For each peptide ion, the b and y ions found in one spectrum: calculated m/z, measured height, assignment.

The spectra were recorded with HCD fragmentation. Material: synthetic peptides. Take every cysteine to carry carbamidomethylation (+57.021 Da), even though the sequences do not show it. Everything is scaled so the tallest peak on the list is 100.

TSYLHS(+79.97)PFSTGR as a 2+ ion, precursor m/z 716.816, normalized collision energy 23
664.341|100 <y6>
484.703|66 <y8^2>
831.340|65 <y7>
968.399|60 <y8>
602.293|59 <b5>
541.245|55 <y9^2>
352.150|37 <b3>
769.292|36 <b6>
465.234|25 <b4>
666.293|21 <y11^2>
420.220|17 <y4>
333.188|13 <y3>
1081.483|12 <y9>
232.140|11 <y2>
175.119|10 <y1>

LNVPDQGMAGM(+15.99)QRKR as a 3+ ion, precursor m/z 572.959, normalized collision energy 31
695.838|100 <y12^2>
228.134|68 <b2>
589.798|17 <y10^2>
745.372|15 <y13^2>
647.311|13 <y11^2>
327.203|8 <b3>
175.119|7 <y1>
802.393|7 <y14^2>
497.258|5 <y8^2>
525.768|4 <y9^2>

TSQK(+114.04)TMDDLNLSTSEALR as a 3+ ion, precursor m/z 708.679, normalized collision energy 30
763.394|100 <y7>
676.362|47 <y6>
876.479|28 <y8>
575.315|25 <y5>
990.521|23 <y9>
1021.425|12 <b8>
189.087|9 <b2>
175.119|8 <y1>
359.240|8 <y3>
559.283|8 <b4>
488.283|7 <y4>
1134.510|6 <b9>
660.331|5 <b5>
1248.552|5 <b10>
511.216|4 <b8^2>
624.780|4 <b10^2>
681.322|4 <b11^2>
791.372|4 <b6>
904.446|4 <y15^2>
567.758|3 <b9^2>
906.399|3 <b7>
288.203|2 <y2>
317.146|1 <b3>
338.685|1 <y6^2>
1333.659|1 <y12>

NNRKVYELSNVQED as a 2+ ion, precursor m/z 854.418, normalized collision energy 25
723.378|100 <b12^2>
787.900|92 <b13^2>
391.146|87 <y3>
1317.691|71 <b11>
612.358|57 <b5>
904.464|54 <b7>
1017.548|54 <b8>
659.349|48 <b11^2>
775.421|36 <b6>
609.815|33 <b10^2>
1445.750|22 <b12>
490.214|21 <y4>
1104.580|21 <b9>
513.289|19 <b4>
1218.623|19 <b10>
740.376|17 <y12^2>
691.289|16 <y6>
134.045|11 <y1>

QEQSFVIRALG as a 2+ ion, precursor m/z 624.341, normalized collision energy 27
990.573|100 <y9>
862.515|99 <y8>
628.414|94 <y6>
529.346|78 <y5>
775.482|65 <y7>
416.262|42 <y4>
258.108|31 <b2>
386.167|20 <b3>
530.283|19 <b9^2>
1119.616|11 <y10>
586.825|8 <b10^2>
473.199|6 <b4>
189.123|5 <y2>

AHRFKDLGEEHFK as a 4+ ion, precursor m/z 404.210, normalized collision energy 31
147.113|100 <y1>
294.181|52 <y2>
527.775|38 <b9^2>
746.347|35 <y6>
209.103|33 <b2>
469.246|31 <y11^3>
216.124|29 <y3^2>
378.201|29 <b6^2>
431.240|29 <y3>
514.932|27 <y12^3>
592.296|27 <b10^2>
365.204|21 <b3>
463.254|21 <b8^2>
395.200|19 <b10^3>
320.688|15 <b5^2>
430.219|15 <y7^2>
440.886|13 <b11^3>
560.283|13 <y4>
625.314|13 <y10^2>
373.677|12 <y6^2>
280.645|10 <y4^2>
487.733|10 <y8^2>
640.368|10 <b5>
183.106|8 <b3^2>
434.743|8 <b7^2>
660.826|8 <b11^2>
689.325|8 <y5>
755.395|8 <b6>

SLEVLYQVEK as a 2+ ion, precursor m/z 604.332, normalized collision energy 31
201.123|100 <b2>
779.430|82 <y6>
1007.541|77 <y8>
666.346|73 <y5>
878.498|65 <y7>
330.166|61 <b3>
503.282|25 <y4>
375.224|22 <y3>
429.234|16 <b4>
504.274|14 <y8^2>
276.155|12 <y2>
147.113|8 <y1>
390.219|5 <y6^2>
542.318|3 <b5>
705.382|1 <b6>

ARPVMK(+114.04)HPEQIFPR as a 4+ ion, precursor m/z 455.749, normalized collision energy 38
272.172|100 <y2>
419.240|62 <y3>
175.119|58 <y1>
886.478|30 <y7>
532.324|29 <y4>
424.267|24 <b4>
228.146|22 <b2>
934.504|19 <b7>
644.833|17 <b10^2>
660.383|15 <y5>
467.756|14 <b7^2>
580.803|14 <b9^2>
555.307|9 <b5>
789.425|8 <y6>
797.445|8 <b6>
210.124|4 <y3^2>
516.282|4 <b8^2>
512.272|3 <y8^2>

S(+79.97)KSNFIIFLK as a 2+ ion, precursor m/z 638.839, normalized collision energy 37
147.113|100 <y1>
407.265|74 <y3>
260.197|70 <y2>
981.577|45 <y8>
520.349|40 <y4>
894.545|31 <y7>
633.433|19 <y5>
780.502|17 <y6>
644.244|5 <b5>
757.328|3 <b6>

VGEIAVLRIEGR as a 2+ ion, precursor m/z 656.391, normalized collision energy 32
232.140|100 <y2>
513.825|69 <y9^2>
1080.641|67 <b10>
286.140|47 <b3>
175.119|21 <y1>
470.261|15 <b5>
474.267|14 <y4>
157.097|13 <b2>
606.857|13 <y11^2>
1155.684|13 <y10>
1137.663|12 <b11>
838.515|9 <b8>
399.224|8 <b4>
569.329|8 <b6>
578.346|7 <y10^2>
457.283|6 <y8^2>
913.558|6 <y8>
361.183|5 <y3>
421.764|4 <y7^2>
630.368|4 <y5>
743.452|4 <y6>
842.521|4 <y7>
951.599|4 <b9>
372.230|3 <y6^2>
682.413|3 <b7>
1026.642|2 <y9>